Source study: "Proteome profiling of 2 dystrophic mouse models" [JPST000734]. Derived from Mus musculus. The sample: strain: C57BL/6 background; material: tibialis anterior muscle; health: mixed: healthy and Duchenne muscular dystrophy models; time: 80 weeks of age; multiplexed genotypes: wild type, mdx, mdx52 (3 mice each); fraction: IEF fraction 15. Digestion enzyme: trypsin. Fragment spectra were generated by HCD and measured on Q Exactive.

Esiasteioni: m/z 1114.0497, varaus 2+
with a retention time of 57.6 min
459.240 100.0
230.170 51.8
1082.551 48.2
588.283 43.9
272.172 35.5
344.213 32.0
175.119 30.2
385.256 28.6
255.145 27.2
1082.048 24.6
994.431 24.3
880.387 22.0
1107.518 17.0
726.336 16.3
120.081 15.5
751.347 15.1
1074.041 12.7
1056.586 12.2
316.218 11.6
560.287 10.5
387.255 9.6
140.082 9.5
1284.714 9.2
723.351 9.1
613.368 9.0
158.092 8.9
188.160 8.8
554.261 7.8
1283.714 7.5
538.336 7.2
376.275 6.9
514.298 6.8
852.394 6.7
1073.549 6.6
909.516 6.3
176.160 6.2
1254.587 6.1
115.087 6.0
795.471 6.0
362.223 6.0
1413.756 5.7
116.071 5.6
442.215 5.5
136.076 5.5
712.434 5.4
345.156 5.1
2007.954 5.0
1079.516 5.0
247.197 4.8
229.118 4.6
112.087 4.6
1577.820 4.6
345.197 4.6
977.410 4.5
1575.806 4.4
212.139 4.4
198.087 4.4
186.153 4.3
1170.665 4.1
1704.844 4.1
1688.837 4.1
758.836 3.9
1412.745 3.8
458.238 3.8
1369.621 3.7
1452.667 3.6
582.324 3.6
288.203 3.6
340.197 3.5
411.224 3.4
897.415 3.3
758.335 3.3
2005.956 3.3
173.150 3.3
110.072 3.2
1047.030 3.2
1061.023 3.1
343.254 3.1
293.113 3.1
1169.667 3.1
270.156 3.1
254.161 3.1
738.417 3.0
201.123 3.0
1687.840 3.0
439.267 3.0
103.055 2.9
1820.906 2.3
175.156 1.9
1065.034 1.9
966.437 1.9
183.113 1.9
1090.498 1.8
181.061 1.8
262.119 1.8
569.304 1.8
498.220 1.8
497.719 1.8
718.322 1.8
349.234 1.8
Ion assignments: y1 +R 175.12, y2 +P 272.17, y3 +I 385.26, y4 +E 514.30, y5 +V 613.37, y6 +V 712.43, b1 +[TMT6plex]-N 344.21, b2 +D 459.24, b3 +E 588.28, b4 +Y 751.35, b5 +E 880.39, b6 +N 994.43, b7 +L 1107.52, b8 +F 1254.59, y1-NH3 158.09, y2-H2O 254.16, y2-NH3 255.15, y7-CH4SO 795.47, y8-CH4SO 909.52, y9-CH4SO 1056.59, y10-CH4SO 1169.67, y11-CH4SO 1283.71, y12-CH4SO 1412.75, y13-CH4SO 1575.81, b2-NH3 442.22, b6-NH3 977.41, b7-NH3 1090.50, a1 316.22, a3 560.29, a4 723.35, a5 852.39, a6 966.44, a7 1079.52, parent-CH4SO++ 1082.05, int. VE-CO 201.12, int. VE 229.12, int. FN 262.12, int. EY 293.11, immonium R-NH3 112.09, immonium F 120.08, immonium Y 136.08, intact tag 230.17, parent-CH4SO++ iso1 1082.55, y10-CH4SO iso1 1170.67, y11-CH4SO iso1 1284.71, y12-CH4SO iso1 1413.76
First choice: [TMT6plex]-NDEYENLFNM[Oxidation]VVEIPR (high)
PTMs: a TMT 6/10/11-plex tag on the N-terminus and oxidation on M10 | Theoretical neutral mass: 2226.0830 Da | Precursor error: +0.8 ppm | Bond coverage: 14 of 15 | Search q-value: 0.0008 | Species: Mus musculus | Precursor neutral mass: 2226.085 Da | Order taken from the database: N9-M10